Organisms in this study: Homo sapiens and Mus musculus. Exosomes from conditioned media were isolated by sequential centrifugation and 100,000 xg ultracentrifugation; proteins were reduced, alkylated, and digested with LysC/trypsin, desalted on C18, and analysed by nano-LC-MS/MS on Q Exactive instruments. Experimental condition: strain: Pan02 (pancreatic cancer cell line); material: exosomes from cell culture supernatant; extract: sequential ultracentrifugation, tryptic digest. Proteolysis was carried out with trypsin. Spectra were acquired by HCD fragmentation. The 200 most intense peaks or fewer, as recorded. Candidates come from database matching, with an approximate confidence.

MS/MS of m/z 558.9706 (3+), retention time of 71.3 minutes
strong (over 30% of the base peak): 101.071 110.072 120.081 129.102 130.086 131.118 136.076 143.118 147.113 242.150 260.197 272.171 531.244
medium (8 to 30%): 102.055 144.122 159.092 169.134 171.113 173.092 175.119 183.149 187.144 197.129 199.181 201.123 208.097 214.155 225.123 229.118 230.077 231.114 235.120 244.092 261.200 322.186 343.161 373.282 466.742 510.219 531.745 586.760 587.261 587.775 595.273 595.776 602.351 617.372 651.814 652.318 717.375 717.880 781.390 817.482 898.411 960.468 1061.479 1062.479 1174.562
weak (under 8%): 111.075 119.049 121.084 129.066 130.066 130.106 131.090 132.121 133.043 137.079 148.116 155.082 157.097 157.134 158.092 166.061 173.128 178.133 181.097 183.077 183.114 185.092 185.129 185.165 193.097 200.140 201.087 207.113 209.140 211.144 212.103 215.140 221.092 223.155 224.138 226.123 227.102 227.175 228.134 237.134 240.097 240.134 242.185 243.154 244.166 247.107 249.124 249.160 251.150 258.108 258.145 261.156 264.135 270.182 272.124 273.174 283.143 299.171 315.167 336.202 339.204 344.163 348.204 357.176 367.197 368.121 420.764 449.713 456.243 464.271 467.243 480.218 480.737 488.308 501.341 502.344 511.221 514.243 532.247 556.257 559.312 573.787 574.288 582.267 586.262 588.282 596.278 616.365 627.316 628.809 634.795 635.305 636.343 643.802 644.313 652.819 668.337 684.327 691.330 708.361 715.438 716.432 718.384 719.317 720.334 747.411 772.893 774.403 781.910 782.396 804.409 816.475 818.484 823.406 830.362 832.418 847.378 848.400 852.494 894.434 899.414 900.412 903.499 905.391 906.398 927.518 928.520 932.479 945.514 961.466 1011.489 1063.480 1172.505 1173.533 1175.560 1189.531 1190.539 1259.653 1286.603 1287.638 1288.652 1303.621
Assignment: LQYFRDHINDIIK (near certain)
Modified residues: none
Calculated mass: 1673.8889 Da
Precursor error: +0.6 ppm
Explained intensity: 42%
Bond coverage: 8 of 12
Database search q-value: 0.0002
Neutral mass: 1673.890 Da
Residues whose order the peaks leave open: L1-Q2, Y3-D6
Ion assignments: 147.113 (y1); 130.086 (y1-NH3); 129.102 (y1-H2O); 136.076 (imm(Y)); 260.197 (y2); 110.072 (imm(H)); 242.150 (b2); 101.071 (imm(Q)); 120.081 (imm(F)); 651.814 (b10++); 225.123 (b2-NH3); 343.161 (int IND); 652.318 (b10++ M+1); 717.375 (y11++); 717.880 (y11++ M+1); 960.468 (b7); 373.282 (y3); 602.351 (y5); 187.144 (y3++); 261.200 (y2 M+1); 214.155 (a2); 242.185 (y2-H2O); 243.154 (b2 M+1); 652.819 (b10++ M+2); 148.116 (y1 M+1); 715.438 (y6); 480.737 (b7++); 961.466 (b7 M+1); 467.243 (int YFR); 131.090 (y1-NH3 M+1); 772.893 (y12-NH3++); 582.267 (int YFRD); 344.163 (int IND M+1); 130.106 (y1-H2O M+1); 708.361 (b11++); 456.243 (int INDI); 718.384 (y11++ M+2); 823.406 (b6); 852.494 (y7); 480.218 (int DHIN); 488.308 (y4); 932.479 (a7); 137.079 (imm(Y) M+1); 224.138 (b2-H2O); 121.084 (imm(F) M+1); 111.075 (imm(H) M+1)